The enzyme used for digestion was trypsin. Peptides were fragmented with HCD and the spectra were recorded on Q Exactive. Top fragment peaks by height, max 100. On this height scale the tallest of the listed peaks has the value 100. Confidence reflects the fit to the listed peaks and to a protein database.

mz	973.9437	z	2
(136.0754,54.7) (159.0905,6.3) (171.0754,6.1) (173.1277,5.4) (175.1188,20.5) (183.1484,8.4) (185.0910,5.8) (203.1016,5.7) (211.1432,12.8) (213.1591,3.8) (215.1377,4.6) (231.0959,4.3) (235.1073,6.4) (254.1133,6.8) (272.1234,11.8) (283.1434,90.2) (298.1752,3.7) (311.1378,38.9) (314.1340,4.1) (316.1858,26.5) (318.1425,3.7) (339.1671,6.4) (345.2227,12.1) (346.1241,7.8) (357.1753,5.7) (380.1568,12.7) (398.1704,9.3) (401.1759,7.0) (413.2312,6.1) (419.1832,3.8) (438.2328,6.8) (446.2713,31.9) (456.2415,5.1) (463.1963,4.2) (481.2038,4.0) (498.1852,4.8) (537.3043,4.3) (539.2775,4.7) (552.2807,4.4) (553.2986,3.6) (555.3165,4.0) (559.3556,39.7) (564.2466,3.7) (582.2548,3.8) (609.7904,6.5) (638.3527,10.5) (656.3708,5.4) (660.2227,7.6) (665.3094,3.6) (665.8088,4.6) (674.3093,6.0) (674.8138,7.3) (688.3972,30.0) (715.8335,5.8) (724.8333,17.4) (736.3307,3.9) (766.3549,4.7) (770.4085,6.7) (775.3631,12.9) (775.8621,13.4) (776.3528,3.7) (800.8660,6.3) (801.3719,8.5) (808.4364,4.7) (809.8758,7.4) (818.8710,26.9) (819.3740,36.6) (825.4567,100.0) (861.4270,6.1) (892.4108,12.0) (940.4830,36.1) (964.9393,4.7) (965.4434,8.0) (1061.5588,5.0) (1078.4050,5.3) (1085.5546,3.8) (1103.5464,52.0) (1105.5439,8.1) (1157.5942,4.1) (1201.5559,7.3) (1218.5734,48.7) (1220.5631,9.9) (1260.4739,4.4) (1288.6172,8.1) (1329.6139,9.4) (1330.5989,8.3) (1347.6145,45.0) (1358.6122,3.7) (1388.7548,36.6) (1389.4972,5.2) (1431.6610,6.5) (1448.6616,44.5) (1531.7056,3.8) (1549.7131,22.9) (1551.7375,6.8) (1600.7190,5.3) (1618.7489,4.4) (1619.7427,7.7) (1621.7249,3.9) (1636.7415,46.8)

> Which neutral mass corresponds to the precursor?
1945.873 Da, found by subtracting 1.00728 from the m/z and multiplying the difference by 2.

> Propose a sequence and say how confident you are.
YFSTTEDYDHEITGLR [99%]

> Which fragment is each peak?
136.0754 imm(Y), 175.1188 y1, 185.0910 internal-TT-H2O, 203.1016 internal-TT, 215.1377 internal-IT, 231.0959 internal-TE, 235.1073 internal-FS, 283.1434 a2, 311.1378 b2, 345.2227 y3, 346.1241 internal-TED, 380.1568 b3-H2O, 398.1704 b3, 446.2713 y4, 481.2038 b4-H2O, 552.2807 y9^2, 559.3556 y5, 582.2548 b5-H2O, 609.7904 y10^2, 665.3094 y11-H2O^2, 665.8088 y11-H2O^2 13C, 674.3093 y11^2, 674.8138 y11^2 13C, 688.3972 y6, 715.8335 y12-H2O^2, 724.8333 y12^2, 766.3549 y13-H2O^2, 775.3631 y13^2, 775.8621 y13^2 13C, 808.4364 y7-NH3, 809.8758 y14-H2O^2, 818.8710 y14^2, 819.3740 y14^2 13C, 825.4567 y7, 892.4108 y15^2, 940.4830 y8, 964.9393 precursor-H2O^2, 965.4434 precursor-H2O^2 13C, 1103.5464 y9, 1201.5559 y10-NH3, 1218.5734 y10, 1329.6139 y11-H2O, 1330.5989 y11-NH3, 1347.6145 y11, 1448.6616 y12, 1531.7056 y13-H2O, 1549.7131 y13, 1636.7415 y14